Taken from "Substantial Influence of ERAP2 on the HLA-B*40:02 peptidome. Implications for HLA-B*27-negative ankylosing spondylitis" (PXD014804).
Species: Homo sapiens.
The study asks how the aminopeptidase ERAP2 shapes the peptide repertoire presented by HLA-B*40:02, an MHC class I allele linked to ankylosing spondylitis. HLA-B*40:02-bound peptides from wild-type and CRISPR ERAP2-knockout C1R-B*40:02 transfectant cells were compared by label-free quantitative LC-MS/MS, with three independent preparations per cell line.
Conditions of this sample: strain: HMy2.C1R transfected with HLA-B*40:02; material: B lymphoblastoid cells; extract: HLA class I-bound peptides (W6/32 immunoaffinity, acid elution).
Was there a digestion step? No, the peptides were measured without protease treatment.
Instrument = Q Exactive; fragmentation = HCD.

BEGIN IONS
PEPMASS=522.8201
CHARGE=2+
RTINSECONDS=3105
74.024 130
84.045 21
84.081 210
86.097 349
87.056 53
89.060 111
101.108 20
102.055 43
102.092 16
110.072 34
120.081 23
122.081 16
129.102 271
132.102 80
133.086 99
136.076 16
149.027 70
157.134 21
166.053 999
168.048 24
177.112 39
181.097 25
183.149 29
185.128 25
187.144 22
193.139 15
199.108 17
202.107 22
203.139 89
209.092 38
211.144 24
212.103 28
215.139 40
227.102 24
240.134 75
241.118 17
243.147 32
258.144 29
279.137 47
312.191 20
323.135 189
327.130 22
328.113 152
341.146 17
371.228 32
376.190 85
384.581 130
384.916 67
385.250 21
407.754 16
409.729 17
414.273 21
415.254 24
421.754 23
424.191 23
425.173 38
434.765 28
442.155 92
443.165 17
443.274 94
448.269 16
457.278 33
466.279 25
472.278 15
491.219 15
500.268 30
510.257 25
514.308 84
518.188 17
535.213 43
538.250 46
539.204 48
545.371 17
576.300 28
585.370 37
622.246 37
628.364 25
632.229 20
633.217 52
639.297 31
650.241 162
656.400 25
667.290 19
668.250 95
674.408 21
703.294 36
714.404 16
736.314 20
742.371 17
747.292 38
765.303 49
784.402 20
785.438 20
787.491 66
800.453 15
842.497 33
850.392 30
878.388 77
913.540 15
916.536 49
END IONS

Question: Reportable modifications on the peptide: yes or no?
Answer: No, nothing to report.

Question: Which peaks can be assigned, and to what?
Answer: y1 +L (132.102) | y2 +A (203.139) | y5 +KTL (545.371) | y6 +E (674.408) | y7 +L (787.491) | y8 +E (916.536) | b2 +KE (258.144) | b3 +L (371.228) | b4 +E (500.268) | b5 +K (628.364) | b7 +TL (842.497) | b7++ (421.754) | b8 +A (913.540) | y2-H2O (185.128) | y6-H2O (656.400) | y7-H2O++ (385.250) | b2-H2O (240.134) | b2-NH3 (241.118) | b8-H2O++ (448.269) | a1 (101.108) | a4 (472.278) | p-NH3++ (514.308) | imm. E-H2O (84.045) | imm. K-NH3 (84.081) | imm. L/I (86.097) | imm. E (102.055)

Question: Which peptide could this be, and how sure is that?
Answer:
1. KELEKTLAL, 99%

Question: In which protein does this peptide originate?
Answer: LYR motif-containing protein 2 (LYRM2, Q9NU23), residues 77 to 85.

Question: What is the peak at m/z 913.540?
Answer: That peak, m/z 913.540, is b8: the first 8 residues (KELEKTLA), charge 1+.